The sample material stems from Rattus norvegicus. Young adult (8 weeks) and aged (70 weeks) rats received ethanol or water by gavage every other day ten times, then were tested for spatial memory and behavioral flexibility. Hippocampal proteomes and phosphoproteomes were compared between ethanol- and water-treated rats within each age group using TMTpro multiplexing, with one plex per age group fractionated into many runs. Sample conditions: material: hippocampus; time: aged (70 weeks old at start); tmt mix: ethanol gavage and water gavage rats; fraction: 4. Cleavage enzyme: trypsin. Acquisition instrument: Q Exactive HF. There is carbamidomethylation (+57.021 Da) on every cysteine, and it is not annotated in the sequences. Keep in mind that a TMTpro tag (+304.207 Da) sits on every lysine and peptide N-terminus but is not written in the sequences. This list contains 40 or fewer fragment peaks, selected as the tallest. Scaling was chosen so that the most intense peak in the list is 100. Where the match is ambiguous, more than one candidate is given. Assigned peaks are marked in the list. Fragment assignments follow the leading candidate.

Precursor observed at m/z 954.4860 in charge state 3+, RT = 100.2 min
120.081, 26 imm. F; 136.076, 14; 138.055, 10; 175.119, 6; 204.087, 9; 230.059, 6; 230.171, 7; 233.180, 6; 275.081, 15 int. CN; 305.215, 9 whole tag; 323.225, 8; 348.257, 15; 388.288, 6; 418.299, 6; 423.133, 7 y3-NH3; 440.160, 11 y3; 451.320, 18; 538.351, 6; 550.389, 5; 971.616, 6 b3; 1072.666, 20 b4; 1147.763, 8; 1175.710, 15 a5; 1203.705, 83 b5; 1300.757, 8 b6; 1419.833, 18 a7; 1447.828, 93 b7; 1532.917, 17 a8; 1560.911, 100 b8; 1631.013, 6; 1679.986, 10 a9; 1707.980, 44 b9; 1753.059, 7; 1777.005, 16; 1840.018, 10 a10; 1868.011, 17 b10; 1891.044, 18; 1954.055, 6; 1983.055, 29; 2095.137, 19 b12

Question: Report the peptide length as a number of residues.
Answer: Peptide length = 18 residues.

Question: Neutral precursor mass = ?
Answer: 2860.436 Da, found by subtracting 1.00728 from the m/z and multiplying the difference by 3.

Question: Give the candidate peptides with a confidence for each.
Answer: KFSTMPFLFCNINNVCNF
How sure: 99%

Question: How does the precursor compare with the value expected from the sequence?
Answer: The theoretical m/z is 954.4859, which gives an error of +0.1 ppm.

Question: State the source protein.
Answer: Collagen type IV alpha 1 chain (Col4a1, F1MA59), residues 1496 to 1513.

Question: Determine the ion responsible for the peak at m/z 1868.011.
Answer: The ion b10 accounts for m/z 1868.011: the first 10 residues (KFSTMPFLFC), charge 1+.

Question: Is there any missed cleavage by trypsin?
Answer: Yes: after K1 (1 in all).